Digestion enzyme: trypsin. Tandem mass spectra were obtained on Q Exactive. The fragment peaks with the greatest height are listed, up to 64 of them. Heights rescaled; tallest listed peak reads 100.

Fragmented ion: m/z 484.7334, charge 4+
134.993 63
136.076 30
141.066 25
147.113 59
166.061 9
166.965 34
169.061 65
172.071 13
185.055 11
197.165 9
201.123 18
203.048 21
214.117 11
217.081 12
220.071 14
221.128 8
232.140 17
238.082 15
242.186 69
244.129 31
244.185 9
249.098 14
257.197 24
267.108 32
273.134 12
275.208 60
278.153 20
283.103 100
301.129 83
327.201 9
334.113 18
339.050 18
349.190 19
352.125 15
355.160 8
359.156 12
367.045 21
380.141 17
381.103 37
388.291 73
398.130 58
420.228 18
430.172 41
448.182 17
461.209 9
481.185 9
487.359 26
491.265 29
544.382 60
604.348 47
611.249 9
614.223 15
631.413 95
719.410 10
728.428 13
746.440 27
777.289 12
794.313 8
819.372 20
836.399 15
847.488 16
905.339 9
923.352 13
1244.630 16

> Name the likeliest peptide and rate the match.
EGNDLYHEMTDSGVIKK (0.99)

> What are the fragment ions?
136.076 (imm Y); 147.113 (y1); 169.061 (b2-H2O); 172.071 (internal GN); 217.081 (internal TD); 242.186 (internal IK); 244.129 (internal SGV); 244.185 (y4^2); 249.098 (internal HE-H2O); 257.197 (y2-H2O); 267.108 (internal HE); 273.134 (internal YH-CO); 275.208 (y2); 283.103 (b3-H2O); 301.129 (internal YH); 359.156 (internal DSGV); 388.291 (y3); 398.130 (b4-H2O); 430.172 (internal YHE); 487.359 (y4); 544.382 (y5); 631.413 (y6); 728.428 (y7-H2O); 746.440 (y7); 847.488 (y8); 1244.630 (y11)

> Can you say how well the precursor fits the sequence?
theoretical_mz=484.7334; error=+0.1 ppm.

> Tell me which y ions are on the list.
y1, y2, y3, y4, y5, y6, y7, y8 and y11.